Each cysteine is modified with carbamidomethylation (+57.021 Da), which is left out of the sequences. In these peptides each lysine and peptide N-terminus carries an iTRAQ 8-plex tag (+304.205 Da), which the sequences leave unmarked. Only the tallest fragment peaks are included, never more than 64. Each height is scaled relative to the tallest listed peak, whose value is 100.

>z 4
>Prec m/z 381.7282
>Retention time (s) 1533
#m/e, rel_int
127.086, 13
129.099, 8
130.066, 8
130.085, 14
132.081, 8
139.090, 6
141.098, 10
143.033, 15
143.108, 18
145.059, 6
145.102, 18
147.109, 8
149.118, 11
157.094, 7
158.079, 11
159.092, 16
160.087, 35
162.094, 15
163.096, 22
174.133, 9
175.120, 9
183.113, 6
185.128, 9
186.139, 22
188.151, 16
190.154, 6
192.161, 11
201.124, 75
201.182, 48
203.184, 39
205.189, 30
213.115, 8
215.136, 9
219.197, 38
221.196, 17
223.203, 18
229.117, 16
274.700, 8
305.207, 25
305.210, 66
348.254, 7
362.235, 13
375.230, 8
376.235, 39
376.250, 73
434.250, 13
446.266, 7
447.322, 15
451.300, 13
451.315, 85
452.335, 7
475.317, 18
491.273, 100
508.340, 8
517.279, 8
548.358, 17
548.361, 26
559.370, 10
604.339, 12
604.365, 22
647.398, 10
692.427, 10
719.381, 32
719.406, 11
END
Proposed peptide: ADIDISGPK
Probability correct: 40%
Also possible: ADIDLSGPK [40%]; ADIDVSAPK [20%]
Precursor neutral mass: 1522.884 Da
Peak identities under the best match: 305.210 [whole tag], 348.254 [a1], 376.250 [b1], 451.315 [y1], 491.273 [b2], 548.361 [y2], 604.365 [b3], 692.427 [y4], 719.381 [b4]

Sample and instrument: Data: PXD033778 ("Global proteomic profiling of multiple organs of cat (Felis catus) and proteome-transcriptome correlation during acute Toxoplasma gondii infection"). The biological material was derived from Felis catus. Recorded for this sample: time: 7 days post-infection. Digestion of the proteins employed trypsin. For these measurements the instrument was TripleTOF 5600.